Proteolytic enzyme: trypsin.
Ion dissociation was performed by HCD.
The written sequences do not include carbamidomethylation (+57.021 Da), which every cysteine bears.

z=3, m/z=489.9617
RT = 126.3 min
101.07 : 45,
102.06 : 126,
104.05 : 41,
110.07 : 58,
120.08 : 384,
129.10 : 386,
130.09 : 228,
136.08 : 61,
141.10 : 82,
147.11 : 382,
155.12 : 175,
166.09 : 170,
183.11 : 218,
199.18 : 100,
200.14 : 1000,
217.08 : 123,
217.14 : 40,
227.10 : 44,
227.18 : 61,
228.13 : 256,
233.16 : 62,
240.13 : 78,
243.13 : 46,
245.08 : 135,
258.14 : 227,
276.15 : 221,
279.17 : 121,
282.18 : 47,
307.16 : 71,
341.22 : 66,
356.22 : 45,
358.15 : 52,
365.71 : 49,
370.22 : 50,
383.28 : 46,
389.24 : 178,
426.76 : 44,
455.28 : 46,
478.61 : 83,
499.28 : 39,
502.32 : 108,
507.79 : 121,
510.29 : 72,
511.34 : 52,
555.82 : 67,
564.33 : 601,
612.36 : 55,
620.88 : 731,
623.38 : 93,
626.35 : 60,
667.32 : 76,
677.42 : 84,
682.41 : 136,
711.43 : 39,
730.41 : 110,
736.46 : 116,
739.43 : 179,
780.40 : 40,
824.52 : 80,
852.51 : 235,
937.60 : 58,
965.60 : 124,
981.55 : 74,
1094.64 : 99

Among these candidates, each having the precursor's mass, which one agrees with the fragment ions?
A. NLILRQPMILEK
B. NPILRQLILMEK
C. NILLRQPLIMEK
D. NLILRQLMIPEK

A

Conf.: 0.99
Peak annotations: a2 at 200.14, y10++ at 620.88, y9++ at 564.33, y1-H2O at 129.10, y1 at 147.11, b2 at 228.13, y1-NH3 at 130.09, y2-H2O at 258.14, y2 at 276.15, y3 at 389.24, Imm-E at 102.06, y8++ at 507.79, y6 at 730.41, y4 at 502.32, int LI-CO at 199.18, y11++ at 677.42, y9-NH3++ at 555.82, b3 at 341.22, int LI at 227.18, y10-NH3++ at 612.36, int ILRQ at 511.34, y6++ at 365.71, int ILR at 383.28, int LE at 243.13, Imm-Q at 101.07, int ILE at 356.22, Imm-M at 104.05, y8-NH3++ at 499.28